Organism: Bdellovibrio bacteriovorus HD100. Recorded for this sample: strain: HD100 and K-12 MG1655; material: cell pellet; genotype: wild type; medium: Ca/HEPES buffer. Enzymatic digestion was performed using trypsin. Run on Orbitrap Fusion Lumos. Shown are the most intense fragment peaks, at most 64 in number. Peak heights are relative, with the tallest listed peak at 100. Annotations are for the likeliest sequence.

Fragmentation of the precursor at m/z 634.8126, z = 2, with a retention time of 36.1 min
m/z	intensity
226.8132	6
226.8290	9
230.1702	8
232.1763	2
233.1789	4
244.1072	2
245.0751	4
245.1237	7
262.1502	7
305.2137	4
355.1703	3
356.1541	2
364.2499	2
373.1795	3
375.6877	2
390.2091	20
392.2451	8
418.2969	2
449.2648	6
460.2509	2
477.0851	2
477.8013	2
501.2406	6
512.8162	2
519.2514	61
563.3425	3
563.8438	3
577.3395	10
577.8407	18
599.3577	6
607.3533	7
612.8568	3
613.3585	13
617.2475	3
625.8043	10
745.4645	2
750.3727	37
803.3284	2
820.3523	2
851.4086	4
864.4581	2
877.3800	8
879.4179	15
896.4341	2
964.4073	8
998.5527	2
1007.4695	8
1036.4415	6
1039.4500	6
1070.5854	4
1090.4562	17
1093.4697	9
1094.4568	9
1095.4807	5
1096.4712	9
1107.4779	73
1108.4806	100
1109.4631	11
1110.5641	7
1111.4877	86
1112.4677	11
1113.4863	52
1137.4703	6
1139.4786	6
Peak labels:
- 245.12: y2-NH3+
- 262.15: y2+
- 305.21: cleaved tag
- 364.25: a1+
- 373.18: y3-NH3+
- 390.21: y3+
- 392.25: b1+
- 449.26: b2+
- 501.24: y4-H2O+
- 519.25: y4+
- 607.35: a3+
- 617.25: y5-NH3+
- 625.80: precursor-H2O++
- 750.37: b4+
- 803.33: y6-NH3+
- 820.35: y6+
- 877.38: y7+
- 879.42: b5+
- 1007.47: b6+
Candidates:
1. (tmtpro)-SGWDEQSR - almost certain
Mods: a TMTpro tag on the N-terminus | Molecular formula: C47[13C]7H82N14[15N]2O19 | Monoisotopic mass: 1267.6118 Da | Precursor mass error: -0.9 ppm | Share of listed intensity explained: 28% | Protein's organism: Bdellovibrio bacteriovorus | Order not shown by the fragments: W3-D4, S7-R8